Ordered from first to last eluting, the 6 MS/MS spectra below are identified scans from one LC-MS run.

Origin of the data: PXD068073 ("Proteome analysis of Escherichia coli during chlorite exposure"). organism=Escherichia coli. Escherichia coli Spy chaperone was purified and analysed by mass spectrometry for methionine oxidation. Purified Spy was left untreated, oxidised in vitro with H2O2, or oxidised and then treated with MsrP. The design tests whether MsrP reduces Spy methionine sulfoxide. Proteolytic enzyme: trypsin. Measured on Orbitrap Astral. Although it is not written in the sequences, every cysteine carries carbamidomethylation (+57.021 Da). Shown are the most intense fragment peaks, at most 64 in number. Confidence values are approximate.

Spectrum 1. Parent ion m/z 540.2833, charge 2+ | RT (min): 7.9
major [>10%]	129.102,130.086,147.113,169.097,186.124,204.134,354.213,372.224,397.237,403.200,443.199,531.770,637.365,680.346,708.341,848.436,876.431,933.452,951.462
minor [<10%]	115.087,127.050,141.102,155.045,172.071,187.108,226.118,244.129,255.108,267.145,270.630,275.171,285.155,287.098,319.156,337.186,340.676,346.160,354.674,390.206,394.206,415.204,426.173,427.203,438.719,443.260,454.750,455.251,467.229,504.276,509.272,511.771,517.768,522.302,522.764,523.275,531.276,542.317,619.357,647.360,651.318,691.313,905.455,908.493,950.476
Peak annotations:
129.102 y_1-18
130.086 y_1-17
141.102 internal PA-28
147.113 y_1
155.045 b_2-17
169.097 internal PA
172.071 b_2
186.124 y_2-18
187.108 y_2-17
204.134 y_2
226.118 internal PAG
270.630 b_5^2
275.171 y_3
287.098 b_3
319.156 b_6^2
337.186 internal PAPA
346.160 b_7-17^2
354.213 y_4-18
354.674 b_7^2
372.224 y_4
394.206 internal PAPAG
397.237 y_8^2
403.200 b_8^2
415.204 a_4
426.173 b_4-17
438.719 b_9^2
443.199 b_4
443.260 y_5
454.750 y_9^2
467.229 b_10^2
511.771 y_10^2
531.276 precursor-18^2
531.770 precursor-17^2
637.365 y_7
680.346 a_7
691.313 b_7-17
708.341 b_7
848.436 a_9
876.431 b_9
905.455 a_10
908.493 y_9
933.452 b_10
Putative peptide: GNDRPPAPAGK
Reliability: 0.99
Next best: none close
Calculated mass: 1078.5520 Da; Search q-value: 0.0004; Organism: Escherichia coli

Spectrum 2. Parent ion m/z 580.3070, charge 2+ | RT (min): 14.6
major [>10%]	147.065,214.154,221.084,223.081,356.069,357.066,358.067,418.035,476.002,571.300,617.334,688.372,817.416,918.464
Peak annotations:
214.154 a_2
571.300 precursor-18^2
617.334 y_6
688.372 y_7
817.416 y_8
918.464 y_9
Putative peptide: QLTEAGTGLNR
Reliability: 0.90
Next best: none close
Calculated mass: 1158.5993 Da; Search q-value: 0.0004; Organism: Escherichia coli

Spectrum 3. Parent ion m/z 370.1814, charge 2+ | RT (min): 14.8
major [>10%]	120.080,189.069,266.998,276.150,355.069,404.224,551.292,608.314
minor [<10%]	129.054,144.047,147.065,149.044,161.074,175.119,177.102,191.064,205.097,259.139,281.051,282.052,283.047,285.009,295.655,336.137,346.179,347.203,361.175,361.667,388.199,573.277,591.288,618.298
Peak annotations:
120.080 immonium F
161.074 a_2
175.119 y_1
177.102 internal GF-28
189.069 b_2
205.097 internal GF
259.139 y_2-17
276.150 y_5^2
295.655 y_6-18^2
336.137 b_3
347.203 y_3
361.175 precursor-18^2
361.667 precursor-17^2
404.224 y_4
551.292 y_5
591.288 y_6-17
608.314 y_6
Putative peptide: MGFGATR
Reliability: 0.99
Next best: none close
Calculated mass: 738.3483 Da; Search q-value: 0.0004; Organism: Escherichia coli

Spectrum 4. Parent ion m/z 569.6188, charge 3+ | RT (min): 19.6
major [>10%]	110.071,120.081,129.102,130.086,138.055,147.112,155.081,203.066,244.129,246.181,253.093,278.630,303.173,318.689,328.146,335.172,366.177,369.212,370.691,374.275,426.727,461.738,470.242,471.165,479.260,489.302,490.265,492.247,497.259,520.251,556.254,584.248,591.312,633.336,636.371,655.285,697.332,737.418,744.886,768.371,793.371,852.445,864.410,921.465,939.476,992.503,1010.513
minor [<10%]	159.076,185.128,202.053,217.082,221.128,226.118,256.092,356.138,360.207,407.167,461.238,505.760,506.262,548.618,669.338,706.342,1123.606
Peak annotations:
110.071 immonium H
120.081 immonium F
129.102 y_1-18
130.086 y_1-17
147.112 y_1
155.081 b_2-64
159.076 internal AS
185.128 internal IA
203.066 internal SD
217.082 internal DT
244.129 internal DK
246.181 y_2
253.093 internal HD
318.689 y_5^2
328.146 a_3
356.138 b_3
360.207 y_6-18^2
366.177 internal HDI
369.212 y_6^2
374.275 y_3
407.167 b_4-64
426.727 y_7^2
461.238 y_8-18^2
470.242 y_8^2
471.165 b_4
479.260 internal HDII
489.302 y_4
490.265 internal FDKV
492.247 internal TFDK
505.760 y_9^2
506.262 y_9^2 iso1
520.251 b_5-64
556.254 a_5
584.248 b_5
633.336 b_6-64
636.371 y_5
669.338 a_6
697.332 b_6
737.418 y_6
744.886 y_13^2
768.371 b_7
852.445 y_7
921.465 y_8-18
939.476 y_8
992.503 y_9-18
1010.513 y_9
1123.606 y_10
Putative peptide: AM(ox)HDIIASDTFDKVK
Reliability: 0.99
Next best: none close
Calculated mass: 1705.8345 Da; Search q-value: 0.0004; Organism: Escherichia coli

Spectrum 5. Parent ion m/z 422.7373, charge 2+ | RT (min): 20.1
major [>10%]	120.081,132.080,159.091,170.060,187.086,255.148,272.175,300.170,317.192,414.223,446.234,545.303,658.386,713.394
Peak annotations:
159.091 immonium W
272.175 a_2
300.170 b_2
317.192 y_3
414.223 precursor-17^2
446.234 y_4
545.303 y_5
658.386 y_6
Putative peptide: WIVEAAR
Reliability: 0.99
Next best: none close
Calculated mass: 843.4603 Da; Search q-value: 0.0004; Organism: Escherichia coli

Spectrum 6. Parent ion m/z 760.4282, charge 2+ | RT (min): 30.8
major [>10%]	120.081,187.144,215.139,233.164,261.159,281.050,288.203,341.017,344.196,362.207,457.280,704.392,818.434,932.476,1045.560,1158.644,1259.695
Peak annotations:
120.081 immonium F
187.144 internal IT-28
215.139 internal IT
233.164 a_2
261.159 b_2
288.203 y_2
344.196 b_3-18
362.207 b_3
457.280 b_4-18
704.392 y_6
818.434 y_7
932.476 y_8
1045.560 y_9
1158.644 y_10
1259.695 y_11
Putative peptide: FITIINNTLSDIR
Reliability: 0.99
Next best: none close
Calculated mass: 1518.8406 Da; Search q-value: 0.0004; Organism: Escherichia coli